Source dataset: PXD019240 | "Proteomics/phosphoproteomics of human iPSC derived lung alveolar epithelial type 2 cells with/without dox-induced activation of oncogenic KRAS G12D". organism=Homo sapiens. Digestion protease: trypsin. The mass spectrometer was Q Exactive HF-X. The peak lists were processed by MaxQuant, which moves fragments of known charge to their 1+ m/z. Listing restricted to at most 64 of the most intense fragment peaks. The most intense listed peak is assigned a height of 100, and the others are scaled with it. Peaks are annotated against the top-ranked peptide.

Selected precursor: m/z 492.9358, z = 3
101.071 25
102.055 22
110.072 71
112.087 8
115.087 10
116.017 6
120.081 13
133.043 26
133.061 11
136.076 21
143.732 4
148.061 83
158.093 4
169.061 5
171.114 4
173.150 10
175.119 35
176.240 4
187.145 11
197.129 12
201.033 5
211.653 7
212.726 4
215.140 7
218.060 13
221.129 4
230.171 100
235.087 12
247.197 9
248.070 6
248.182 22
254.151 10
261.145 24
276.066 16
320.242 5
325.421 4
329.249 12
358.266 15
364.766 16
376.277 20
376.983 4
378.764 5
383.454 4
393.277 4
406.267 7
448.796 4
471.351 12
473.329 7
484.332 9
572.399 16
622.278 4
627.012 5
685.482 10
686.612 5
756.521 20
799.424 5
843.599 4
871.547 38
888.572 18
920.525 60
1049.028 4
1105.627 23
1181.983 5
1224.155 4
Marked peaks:
* 101.071 = immonium Q
* 102.055 = immonium E
* 133.043 = immonium C(cam)
* 148.061 = y1
* 230.171 = cleaved tag
* 261.145 = y2
* 378.764 = b5^2
* 471.351 = b2
* 572.399 = b3
* 685.482 = b4
* 756.521 = b5
* 871.547 = b6
Rank 1: K[+229.1629]ITIADC[+57.0215]GQLE
Certainty: 90%
PTMs: a TMT 6/10/11-plex tag on K1 and carbamidomethylation on C7
Share of listed intensity explained: 39%
Bonds covered: 7 of 10
Protein: Peptidyl-prolyl cis-trans isomerase A (PPIA, P62937)
Residues: 155-165
Residues the ladder does not order: K1-I2, C7-Q9